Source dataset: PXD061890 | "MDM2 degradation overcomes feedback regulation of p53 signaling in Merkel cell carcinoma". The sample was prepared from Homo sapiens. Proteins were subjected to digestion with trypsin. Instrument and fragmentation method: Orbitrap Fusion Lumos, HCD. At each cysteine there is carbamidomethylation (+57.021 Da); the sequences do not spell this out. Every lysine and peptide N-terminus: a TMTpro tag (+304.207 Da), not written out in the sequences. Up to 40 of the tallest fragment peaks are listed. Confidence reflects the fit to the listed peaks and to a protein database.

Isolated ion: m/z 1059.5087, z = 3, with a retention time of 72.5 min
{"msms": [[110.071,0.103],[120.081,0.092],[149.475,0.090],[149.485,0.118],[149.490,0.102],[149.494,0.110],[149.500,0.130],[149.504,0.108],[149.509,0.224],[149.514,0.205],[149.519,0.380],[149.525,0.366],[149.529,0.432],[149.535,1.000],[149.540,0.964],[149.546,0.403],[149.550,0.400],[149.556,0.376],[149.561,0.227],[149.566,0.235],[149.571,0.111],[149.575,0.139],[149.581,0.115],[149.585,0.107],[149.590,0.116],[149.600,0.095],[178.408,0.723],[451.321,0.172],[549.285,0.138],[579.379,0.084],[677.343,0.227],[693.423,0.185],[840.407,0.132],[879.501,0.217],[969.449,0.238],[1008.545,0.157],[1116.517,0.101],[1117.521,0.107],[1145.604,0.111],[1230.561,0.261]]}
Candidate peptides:
* EDGAYEFNPDFLEEAHEWNQK (confidence 99%)
PTMs: only the fixed ones | Formula: C131[13C]14H204N30[15N]4O46 | Mass error: +0.7 ppm | Protein's organism: Homo sapiens | Observed mass: 3175.504 Da | Order not fixed by the main ion series: E1-D2, G3-A4, P9-A15
Peak labels:
- 451.32: y(1)
- 579.38: y(2)
- 693.42: y(3)
- 879.50: y(4)
- 1008.55: y(5)
- 1145.60: y(6)
- 549.29: b(2)
- 677.34: b(4)
- 840.41: b(5)
- 969.45: b(6)
- 1116.52: b(7)
- 1230.56: b(8)
- 110.07: H immonium
- 120.08: F immonium
- 1117.52: b(7) isotope